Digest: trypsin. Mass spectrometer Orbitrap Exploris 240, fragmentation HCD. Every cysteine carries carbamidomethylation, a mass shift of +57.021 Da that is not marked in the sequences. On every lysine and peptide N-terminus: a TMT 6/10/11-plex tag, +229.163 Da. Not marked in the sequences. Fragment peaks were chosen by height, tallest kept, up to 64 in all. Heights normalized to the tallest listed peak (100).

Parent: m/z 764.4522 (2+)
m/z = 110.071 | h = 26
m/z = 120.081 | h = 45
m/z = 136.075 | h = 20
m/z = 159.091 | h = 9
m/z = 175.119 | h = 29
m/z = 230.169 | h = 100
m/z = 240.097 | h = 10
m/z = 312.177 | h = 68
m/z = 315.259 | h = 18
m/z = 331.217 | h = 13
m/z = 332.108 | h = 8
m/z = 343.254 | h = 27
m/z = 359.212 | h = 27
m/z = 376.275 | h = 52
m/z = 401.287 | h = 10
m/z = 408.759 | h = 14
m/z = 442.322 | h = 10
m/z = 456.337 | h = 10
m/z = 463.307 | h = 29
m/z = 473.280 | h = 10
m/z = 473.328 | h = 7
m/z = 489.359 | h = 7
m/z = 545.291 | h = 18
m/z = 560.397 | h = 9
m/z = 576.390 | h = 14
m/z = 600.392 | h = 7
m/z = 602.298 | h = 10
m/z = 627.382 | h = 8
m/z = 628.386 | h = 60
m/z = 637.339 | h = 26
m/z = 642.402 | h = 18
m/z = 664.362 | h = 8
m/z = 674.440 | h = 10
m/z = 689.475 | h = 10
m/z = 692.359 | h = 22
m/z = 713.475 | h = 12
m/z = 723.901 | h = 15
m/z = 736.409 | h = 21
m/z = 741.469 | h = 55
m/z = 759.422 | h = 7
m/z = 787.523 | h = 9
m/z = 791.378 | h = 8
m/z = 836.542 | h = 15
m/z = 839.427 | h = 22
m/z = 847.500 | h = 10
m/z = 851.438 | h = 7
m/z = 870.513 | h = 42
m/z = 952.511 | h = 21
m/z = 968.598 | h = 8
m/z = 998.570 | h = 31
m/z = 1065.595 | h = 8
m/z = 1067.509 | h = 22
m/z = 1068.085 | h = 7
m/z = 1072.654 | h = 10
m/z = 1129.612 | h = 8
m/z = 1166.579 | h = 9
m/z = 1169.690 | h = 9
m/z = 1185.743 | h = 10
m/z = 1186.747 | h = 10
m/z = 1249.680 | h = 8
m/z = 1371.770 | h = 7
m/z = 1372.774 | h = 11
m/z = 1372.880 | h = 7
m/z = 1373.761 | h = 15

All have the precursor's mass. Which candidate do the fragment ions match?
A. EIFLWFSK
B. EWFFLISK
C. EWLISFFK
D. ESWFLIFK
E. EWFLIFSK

B; EWFFLISK. Per candidate, the matched b and y ions number 5 for A, 12 for B, 5 for C, 3 for D and 8 for E.

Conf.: strong, 90%
Other contenders: EWFFLLSK [very weak, 10%]
Peaks accounted for (best match):
m/z 230.169: tag ion
m/z 376.275: y1
m/z 120.081: imm. F
m/z 463.307: y2
m/z 359.212: b1
m/z 839.427: b4
m/z 692.359: b3
m/z 952.511: b5
m/z 545.291: b2
m/z 836.542: y5
m/z 576.390: y3
m/z 331.217: a1
m/z 689.475: y4
m/z 1169.690: y7
m/z 159.091: imm. W
m/z 1065.595: b6
m/z 664.362: a3